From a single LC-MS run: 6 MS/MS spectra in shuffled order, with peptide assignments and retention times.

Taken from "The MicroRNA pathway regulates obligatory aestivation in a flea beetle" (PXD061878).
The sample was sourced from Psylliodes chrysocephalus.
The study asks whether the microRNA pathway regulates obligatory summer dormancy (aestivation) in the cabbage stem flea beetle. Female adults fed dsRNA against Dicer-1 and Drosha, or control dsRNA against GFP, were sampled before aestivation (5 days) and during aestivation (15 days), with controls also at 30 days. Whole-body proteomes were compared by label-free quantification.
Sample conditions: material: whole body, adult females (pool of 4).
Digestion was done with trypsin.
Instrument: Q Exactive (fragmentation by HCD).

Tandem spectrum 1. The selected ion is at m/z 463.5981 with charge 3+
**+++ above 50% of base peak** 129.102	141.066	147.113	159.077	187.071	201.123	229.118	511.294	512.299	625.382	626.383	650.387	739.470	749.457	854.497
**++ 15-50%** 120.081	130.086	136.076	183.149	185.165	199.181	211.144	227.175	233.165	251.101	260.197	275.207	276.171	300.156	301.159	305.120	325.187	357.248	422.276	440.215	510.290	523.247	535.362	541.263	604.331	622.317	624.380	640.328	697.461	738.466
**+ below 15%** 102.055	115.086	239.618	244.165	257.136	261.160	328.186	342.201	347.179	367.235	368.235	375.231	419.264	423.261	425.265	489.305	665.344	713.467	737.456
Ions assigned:
120.081: imm F
129.102: y1-H2O
130.086: y1-NH3
147.113: y1
183.149: a2
211.144: b2
275.207: y2
325.187: b3
328.186: internal-VDL
375.231: y6^2+
422.276: y3
440.215: b4
523.247: b5-H2O
535.362: y4
541.263: b5
622.317: b6-H2O
640.328: b6
650.387: y5
749.457: y6
Plausible peptides:
1. PLNDTVVDLFKK [confident]
Eluted at 47.9 min

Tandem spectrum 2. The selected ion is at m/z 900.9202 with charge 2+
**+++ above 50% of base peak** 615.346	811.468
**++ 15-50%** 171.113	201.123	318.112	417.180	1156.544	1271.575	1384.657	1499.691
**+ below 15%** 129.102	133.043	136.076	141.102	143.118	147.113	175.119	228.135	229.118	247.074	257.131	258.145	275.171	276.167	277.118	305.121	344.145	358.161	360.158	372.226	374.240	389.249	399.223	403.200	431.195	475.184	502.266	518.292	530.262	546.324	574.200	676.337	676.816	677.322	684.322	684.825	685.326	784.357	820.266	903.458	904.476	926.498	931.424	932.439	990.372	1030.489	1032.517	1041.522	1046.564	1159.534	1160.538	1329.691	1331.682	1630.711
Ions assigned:
143.118: a2
171.113: b2
175.119: y1
201.123: internal-DL-CO
229.118: internal-DL
247.074: internal-MD
276.167: y2
318.112: internal-AMD
344.145: internal-DLD
360.158: internal-MDL
372.226: y3-NH3
389.249: y3
417.180: b4
431.195: internal-AMDL
475.184: internal-MDLD
502.266: a5
518.292: y4
530.262: b5
615.346: y5
684.322: y12-NH3^2+
811.468: y7
926.498: y8
990.372: b9
1041.522: y9
1156.544: y10
1271.575: y11
1384.657: y12
1499.691: y13
1630.711: y14
Plausible peptides:
1. VAMDLDDDDPVPEITR [confident]
Eluted at 57.8 min

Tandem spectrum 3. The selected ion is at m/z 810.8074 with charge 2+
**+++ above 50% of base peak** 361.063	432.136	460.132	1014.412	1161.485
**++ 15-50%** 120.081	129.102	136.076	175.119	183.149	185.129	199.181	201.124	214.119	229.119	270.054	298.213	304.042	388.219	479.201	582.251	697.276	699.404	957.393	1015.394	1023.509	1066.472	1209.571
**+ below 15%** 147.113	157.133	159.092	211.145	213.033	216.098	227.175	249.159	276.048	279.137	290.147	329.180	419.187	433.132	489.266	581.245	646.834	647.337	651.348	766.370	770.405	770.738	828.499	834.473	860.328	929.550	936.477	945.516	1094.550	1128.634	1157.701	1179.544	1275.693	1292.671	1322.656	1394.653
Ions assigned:
120.081: imm F
136.076: imm Y
175.119: y1
276.048: a2
290.147: y2
304.042: b2
361.063: b3
419.187: y3
432.136: a4
460.132: b4
479.201: y7^2+
581.245: y9^2+
582.251: y4
697.276: y5
957.393: y7
1014.412: y8
1161.485: y9
Plausible peptides:
1. C(pyrocam)C(cam)GVFGPYDYEDR [probable]
Eluted at 70.1 min

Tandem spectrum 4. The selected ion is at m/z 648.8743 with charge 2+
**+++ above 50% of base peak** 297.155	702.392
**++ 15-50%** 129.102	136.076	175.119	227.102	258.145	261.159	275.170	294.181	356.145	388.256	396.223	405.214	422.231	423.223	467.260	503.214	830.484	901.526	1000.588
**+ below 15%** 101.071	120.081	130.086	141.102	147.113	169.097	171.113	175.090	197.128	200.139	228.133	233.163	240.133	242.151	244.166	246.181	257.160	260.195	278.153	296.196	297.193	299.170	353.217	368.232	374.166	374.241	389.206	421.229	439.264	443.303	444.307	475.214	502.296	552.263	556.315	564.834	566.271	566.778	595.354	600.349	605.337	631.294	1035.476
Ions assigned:
101.071: imm Q
120.081: imm F
141.102: a2
169.097: b2
171.113: internal-VA
175.119: y1
200.139: internal-AK
228.133: internal-QV
257.160: y2-NH3
297.155: b3
297.193: internal-AKP
299.170: internal-AQV
368.232: a4
396.223: b4
439.264: a5
467.260: b5
556.315: y10-NH3^2+
564.834: y10^2+
595.354: b6
600.349: y11^2+
605.337: y5
702.392: y6
830.484: y7
901.526: y8
1000.588: y9
Plausible peptides:
1. PAQVAKPPSFVR [confident]
Eluted at 22.9 min

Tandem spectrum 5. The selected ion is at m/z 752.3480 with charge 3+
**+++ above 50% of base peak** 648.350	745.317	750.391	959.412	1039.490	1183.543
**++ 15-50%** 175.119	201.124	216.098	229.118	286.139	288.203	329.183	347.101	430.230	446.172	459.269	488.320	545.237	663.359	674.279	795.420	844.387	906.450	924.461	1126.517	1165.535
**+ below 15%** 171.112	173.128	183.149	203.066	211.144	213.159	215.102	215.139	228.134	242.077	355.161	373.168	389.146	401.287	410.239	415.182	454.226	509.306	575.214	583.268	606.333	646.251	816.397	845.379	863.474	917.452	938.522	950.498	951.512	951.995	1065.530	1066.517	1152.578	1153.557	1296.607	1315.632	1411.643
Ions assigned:
171.112: internal-AV
173.128: internal-SL-CO
175.119: y1
201.124: internal-SL
203.066: internal-SD
215.102: internal-VD
229.118: internal-VE
286.139: b3
288.203: y2
347.101: internal-GEC(cam)
389.146: internal-EC(cam)V
401.287: y3
415.182: internal-EAVD
446.172: b4
454.226: y7-NH3^2+
488.320: y4
545.237: b5
583.268: y10-H2O^2+
648.350: y5
674.279: b6
745.317: b7
795.420: y6
816.397: a8
844.387: b8
906.450: y7-H2O
924.461: y7
959.412: b9
1039.490: y8
1126.517: y9
1165.535: y10-H2O
1183.543: y10
1411.643: y12
Plausible peptides:
1. VGEC(cam)VEAVDLGSDT(fo)FC(cam)SLIR [probable]
Eluted at 75.7 min

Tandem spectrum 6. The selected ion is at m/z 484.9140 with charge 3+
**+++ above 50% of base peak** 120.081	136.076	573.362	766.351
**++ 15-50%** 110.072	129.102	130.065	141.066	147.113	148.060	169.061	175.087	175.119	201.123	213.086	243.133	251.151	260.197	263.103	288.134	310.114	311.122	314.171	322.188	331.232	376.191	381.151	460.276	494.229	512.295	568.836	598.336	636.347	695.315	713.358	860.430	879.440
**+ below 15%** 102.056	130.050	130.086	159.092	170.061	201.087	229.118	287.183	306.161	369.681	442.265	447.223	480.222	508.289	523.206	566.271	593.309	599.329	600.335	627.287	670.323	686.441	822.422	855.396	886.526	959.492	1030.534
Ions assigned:
110.072: imm H
120.081: imm F
136.076: imm Y
175.119: y1
201.123: a2
229.118: b2
243.133: y3^2+
310.114: internal-N(deam)GH
322.188: y2
381.151: internal-N(deam)GHA
494.229: b5
566.271: b10^2+
593.309: b6
598.336: y4
670.323: y11^2+
713.358: y5
855.396: b8
860.430: y6
959.492: y7
1030.534: y8
Plausible peptides:
1. IN(deam)GHAVFDLYFR [confident]
Eluted at 58.6 min